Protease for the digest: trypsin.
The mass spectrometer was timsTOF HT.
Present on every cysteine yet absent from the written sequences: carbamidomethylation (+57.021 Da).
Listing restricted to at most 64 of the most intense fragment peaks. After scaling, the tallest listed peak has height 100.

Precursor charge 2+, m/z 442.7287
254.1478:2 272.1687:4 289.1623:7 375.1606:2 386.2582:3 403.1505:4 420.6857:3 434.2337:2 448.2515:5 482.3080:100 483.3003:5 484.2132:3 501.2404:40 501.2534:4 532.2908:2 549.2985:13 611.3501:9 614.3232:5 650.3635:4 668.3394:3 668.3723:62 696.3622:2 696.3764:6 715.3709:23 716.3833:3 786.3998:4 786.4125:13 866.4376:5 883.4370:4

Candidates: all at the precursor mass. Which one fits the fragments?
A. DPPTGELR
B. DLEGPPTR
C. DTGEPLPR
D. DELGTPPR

Answer: C

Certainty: confident, 99%
Fragment ions: y2+ = 272.1687, y4+ = 482.3080, y5+ = 611.3501, y6+ = 668.3723, y6-H2O+ = 650.3635